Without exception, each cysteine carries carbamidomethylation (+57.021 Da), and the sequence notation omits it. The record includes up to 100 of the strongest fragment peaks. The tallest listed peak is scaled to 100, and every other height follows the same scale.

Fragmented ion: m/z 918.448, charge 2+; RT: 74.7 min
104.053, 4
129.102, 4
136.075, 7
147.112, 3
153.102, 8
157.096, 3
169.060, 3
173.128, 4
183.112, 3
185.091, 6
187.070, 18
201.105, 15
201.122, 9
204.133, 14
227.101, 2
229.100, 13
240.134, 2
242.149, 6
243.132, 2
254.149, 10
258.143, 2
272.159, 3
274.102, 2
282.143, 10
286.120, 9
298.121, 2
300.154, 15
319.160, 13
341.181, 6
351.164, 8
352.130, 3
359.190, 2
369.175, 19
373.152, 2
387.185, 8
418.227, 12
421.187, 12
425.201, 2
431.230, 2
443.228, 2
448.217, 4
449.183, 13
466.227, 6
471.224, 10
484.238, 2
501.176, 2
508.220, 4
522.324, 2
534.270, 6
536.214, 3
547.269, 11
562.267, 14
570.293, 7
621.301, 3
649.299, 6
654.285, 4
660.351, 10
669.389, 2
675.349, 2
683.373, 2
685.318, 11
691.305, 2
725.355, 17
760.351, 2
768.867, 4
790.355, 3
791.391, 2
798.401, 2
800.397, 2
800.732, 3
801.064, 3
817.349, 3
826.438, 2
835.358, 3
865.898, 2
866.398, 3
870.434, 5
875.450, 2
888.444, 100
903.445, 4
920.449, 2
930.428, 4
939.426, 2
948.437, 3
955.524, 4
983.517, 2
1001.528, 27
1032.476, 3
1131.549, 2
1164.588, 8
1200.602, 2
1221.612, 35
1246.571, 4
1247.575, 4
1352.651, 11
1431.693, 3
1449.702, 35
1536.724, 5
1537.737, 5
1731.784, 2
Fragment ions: {"147.112": "y1 +K", "204.133": "y2 +G", "319.160": "y3 +D", "418.227": "y4 +V", "547.269": "y5 +E", "660.351": "y6 +L", "791.391": "y7 +M", "888.444": "y8 +P", "1001.528": "y9 +L", "1164.588": "y10 +Y", "1221.612": "y11 +G", "1352.651": "y12 +M", "1449.702": "y13 +P", "725.355": "y13^2", "1536.724": "y14 +S", "768.867": "y14^2", "187.070": "b2 +EG", "300.154": "b3 +L", "387.185": "b4 +S", "484.238": "b5 +P", "835.358": "b8 +MGY", "948.437": "b9 +L", "129.102": "y1-H2O", "870.434": "y8-H2O", "983.517": "y9-H2O", "1431.693": "y13-H2O", "760.351": "y14-NH3^2", "169.060": "b2-H2O", "282.143": "b3-H2O", "369.175": "b4-H2O", "466.227": "b5-H2O", "654.285": "b7-H2O", "817.349": "b8-H2O", "930.428": "b9-H2O", "272.159": "a3", "359.190": "a4", "920.449": "a9", "157.096": "internal SP-CO", "173.128": "internal LS-CO", "183.112": "internal LS-H2O", "185.091": "internal SP", "201.105": "internal PM-CO", "201.122": "internal LS", "229.100": "internal PM", "240.134": "internal GLS-H2O", "243.132": "internal LE", "258.143": "internal GLS", "286.120": "internal PMG", "352.130": "internal MGY", "373.152": "internal SPMG", "449.183": "internal PMGY", "471.224": "internal PMLE", "562.267": "internal PMGYL", "570.293": "internal PMLEV", "685.318": "internal PMLEVD", "104.053": "Imm-M", "136.075": "Imm-Y", "1537.737": "y14 iso1"}
Plausible peptides:
1) EGLSPMGYLPMLEVDGK	very strong, 99%
PTMs: none | Theoretical neutral mass: 1834.8845 Da | Observed mass: 1834.881 Da | Cleavage: one end was not made by the enzyme | Order not fixed by the main ion series: E1-G2

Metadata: The biological source of the sample is Actinia fragacea. Recorded for this sample: extract: SDT buffer protein extract, trypsin digest. Proteolysis was carried out with trypsin. The mass spectrometer used for acquisition was Q Exactive HF.